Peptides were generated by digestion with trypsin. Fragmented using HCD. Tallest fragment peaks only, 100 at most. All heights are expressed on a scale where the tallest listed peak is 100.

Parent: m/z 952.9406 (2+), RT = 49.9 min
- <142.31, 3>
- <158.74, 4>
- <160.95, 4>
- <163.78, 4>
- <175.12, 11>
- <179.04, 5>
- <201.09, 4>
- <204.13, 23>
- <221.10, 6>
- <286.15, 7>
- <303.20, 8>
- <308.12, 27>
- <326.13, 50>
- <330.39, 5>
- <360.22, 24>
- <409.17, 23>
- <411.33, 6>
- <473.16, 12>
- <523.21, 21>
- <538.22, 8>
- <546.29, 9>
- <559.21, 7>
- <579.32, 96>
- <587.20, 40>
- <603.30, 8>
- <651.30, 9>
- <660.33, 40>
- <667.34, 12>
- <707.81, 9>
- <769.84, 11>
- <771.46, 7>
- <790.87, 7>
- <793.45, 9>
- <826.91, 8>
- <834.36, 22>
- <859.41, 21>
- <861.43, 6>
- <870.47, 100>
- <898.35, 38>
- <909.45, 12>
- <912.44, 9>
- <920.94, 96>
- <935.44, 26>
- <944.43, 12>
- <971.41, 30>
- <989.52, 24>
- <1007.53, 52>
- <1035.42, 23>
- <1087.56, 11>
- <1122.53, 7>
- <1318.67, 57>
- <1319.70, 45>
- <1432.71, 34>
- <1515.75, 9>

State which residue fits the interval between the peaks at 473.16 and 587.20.
gap=114.04; residue=asparagine (N); residue mass=114.04

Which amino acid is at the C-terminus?
K, lysine.

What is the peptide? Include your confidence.
1) GMHM[Oxidation]NPVDHPLGGGEGVGK (firm)

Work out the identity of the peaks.
204.13 [y2], 303.20 [y3], 308.12 [b3-H2O], 326.13 [b3], 360.22 [y4], 409.17 [b4-CH4SO], 473.16 [b4], 523.21 [b5-CH4SO], 546.29 [y6], 559.21 [a5], 587.20 [b5], 603.30 [y7], 660.33 [y8], 834.36 [b8-CH4SO], 870.47 [y10], 898.35 [b8], 920.94 [prec-CH4SO^2], 944.43 [prec-NH3^2], 971.41 [b9-CH4SO], 989.52 [y11-H2O], 1007.53 [y11], 1035.42 [b9], 1318.67 [y14], 1432.71 [y15], 1515.75 [y16-CH4SO]